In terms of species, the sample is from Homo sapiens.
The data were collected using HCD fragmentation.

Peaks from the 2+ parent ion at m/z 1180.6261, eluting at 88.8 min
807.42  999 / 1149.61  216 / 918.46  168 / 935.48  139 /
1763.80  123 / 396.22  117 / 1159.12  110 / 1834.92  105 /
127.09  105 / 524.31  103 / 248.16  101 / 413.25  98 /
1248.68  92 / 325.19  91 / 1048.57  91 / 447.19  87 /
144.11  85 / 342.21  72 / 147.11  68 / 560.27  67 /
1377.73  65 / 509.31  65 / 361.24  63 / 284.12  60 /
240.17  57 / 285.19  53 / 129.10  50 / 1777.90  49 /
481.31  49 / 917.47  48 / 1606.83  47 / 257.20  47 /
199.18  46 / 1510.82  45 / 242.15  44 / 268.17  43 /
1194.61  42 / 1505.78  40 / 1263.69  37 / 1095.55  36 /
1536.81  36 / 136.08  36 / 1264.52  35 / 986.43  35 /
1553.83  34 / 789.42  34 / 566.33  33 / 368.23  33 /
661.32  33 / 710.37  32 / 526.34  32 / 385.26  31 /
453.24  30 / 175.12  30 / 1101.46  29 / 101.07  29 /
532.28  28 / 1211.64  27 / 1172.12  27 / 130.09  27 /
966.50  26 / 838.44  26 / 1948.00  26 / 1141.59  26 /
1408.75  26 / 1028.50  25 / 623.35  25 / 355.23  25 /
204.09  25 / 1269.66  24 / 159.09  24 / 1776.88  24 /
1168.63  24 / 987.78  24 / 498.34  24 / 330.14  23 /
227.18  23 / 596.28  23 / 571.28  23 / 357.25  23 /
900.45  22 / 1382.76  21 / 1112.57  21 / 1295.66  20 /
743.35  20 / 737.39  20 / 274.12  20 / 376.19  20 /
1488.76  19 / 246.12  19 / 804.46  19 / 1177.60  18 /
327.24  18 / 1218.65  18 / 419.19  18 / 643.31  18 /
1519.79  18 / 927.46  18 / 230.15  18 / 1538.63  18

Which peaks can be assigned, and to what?
m/z 807.42: y7
m/z 1149.61: y10
m/z 918.46: y8-NH3
m/z 935.48: y8
m/z 396.22: b4-NH3
m/z 1834.92: y17
m/z 524.31: y4
m/z 248.16: y2
m/z 413.25: b4
m/z 1248.68: y11
m/z 325.19: b3-NH3
m/z 1048.57: y9
m/z 447.19: internal PGEY
m/z 144.11: a1
m/z 342.21: b3
m/z 147.11: y1
m/z 560.27: internal PGEYI
m/z 1377.73: y12
m/z 509.31: b5-NH3
m/z 361.24: y3
m/z 284.12: internal PGE
m/z 285.19: b2
m/z 129.10: y1-H2O
m/z 1777.90: y16
m/z 917.47: y8-H2O
m/z 1606.83: y14
m/z 257.20: a2
m/z 242.15: internal LQ
m/z 268.17: b2-NH3
m/z 1194.61: b12-NH3
m/z 1505.78: y13
m/z 1095.55: b11-NH3
m/z 1536.81: b15-NH3
m/z 136.08: imm. Y
m/z 1553.83: b15
m/z 789.42: y7-H2O
m/z 566.33: b6-NH3
m/z 661.32: internal PGEYIT
m/z 710.37: y6
m/z 526.34: b5
m/z 385.26: a4
m/z 101.07: imm. Q
m/z 1211.64: b12
m/z 1172.12: precursor-NH3++
m/z 130.09: y1-NH3
m/z 966.50: b10-NH3
m/z 838.44: b9-NH3
m/z 1948.00: y18
m/z 1408.75: b14-NH3
m/z 623.35: b7-NH3
m/z 355.23: internal LGAL
m/z 498.34: a5
m/z 330.14: internal GGNT
m/z 1112.57: b11
m/z 1295.66: b13-NH3
m/z 737.39: b8-NH3
m/z 1488.76: y13-NH3
m/z 230.15: y2-H2O

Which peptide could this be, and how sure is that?
(carb)-KLGALGGNTQEVTLQPGEYITK
Reliability: 0.99

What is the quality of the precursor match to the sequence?
Error -0.3 ppm vs. calculated m/z 1180.6264.